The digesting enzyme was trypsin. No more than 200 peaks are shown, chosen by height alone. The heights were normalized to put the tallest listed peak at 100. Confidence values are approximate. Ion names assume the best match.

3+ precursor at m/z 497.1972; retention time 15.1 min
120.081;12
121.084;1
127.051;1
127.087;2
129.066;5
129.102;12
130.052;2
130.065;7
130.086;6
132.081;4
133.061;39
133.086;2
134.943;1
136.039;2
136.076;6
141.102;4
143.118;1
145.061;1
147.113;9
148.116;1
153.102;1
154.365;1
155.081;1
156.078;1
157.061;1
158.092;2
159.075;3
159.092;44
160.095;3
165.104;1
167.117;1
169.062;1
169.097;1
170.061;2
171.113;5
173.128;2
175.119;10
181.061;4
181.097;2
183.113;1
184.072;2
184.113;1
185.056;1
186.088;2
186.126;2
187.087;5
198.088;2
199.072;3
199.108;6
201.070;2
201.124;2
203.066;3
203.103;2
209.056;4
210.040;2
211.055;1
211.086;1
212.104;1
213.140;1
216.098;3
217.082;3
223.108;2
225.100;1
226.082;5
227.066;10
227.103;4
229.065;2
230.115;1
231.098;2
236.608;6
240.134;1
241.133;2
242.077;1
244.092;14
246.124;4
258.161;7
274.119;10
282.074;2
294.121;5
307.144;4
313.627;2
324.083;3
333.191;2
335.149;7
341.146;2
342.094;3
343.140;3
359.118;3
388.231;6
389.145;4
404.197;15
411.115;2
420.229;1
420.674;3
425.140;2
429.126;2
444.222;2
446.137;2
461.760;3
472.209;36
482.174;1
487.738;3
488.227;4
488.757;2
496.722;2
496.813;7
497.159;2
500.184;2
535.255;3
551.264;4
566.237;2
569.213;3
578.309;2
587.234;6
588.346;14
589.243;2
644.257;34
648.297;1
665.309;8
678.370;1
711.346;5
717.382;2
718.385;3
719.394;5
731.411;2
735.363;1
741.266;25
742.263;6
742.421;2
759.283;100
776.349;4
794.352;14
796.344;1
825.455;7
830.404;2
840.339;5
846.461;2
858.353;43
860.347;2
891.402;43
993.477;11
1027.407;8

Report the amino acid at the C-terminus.
Arginine (R).

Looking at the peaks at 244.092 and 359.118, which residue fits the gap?
The gap comes to 115.026. The residue that fits is aspartate (D), residue mass 115.027.

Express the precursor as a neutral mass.
From (m/z − 1.00728) × 3 we get 1488.570 Da.

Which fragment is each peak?
y6 at 759.28; imm(W) at 159.09; y7 at 858.35; y3 at 472.21; y5 at 644.26; y6-H2O at 741.27; b2 at 244.09; int SW at 274.12; y1 at 175.12; b2-NH3 at 227.07; y8-NH3 at 1027.41; y2 at 335.15; y6-H2O iso1 at 742.26; y3²⁺ at 236.61; y4 at 587.23; b2-H2O at 226.08; y4²⁺ at 294.12; y7-H2O at 840.34; int SW-CO at 246.12; int DSW at 389.15; b3-NH3 at 342.09; a2 at 216.10; imm(W) iso1 at 160.10; b3 at 359.12; y7-H2O²⁺ at 420.67; b10-H2O²⁺ at 569.21; int DS at 203.07; y5-H2O²⁺ at 313.63; b4-NH3 at 429.13; y9²⁺ at 566.24; y1-NH3 at 158.09; int DGDH at 425.14; int DS-H2O at 185.06

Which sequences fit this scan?
DQDSWVDGDHC[Carbamidomethyl]R (99%)

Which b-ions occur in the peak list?
b2 and b3.

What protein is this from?
Protein kinase C-binding protein NELL1 (NELL1, Q92832), residues 282 to 293.

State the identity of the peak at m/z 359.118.
It is b3 at m/z 359.118: the first 3 residues (DQD), charge 1+.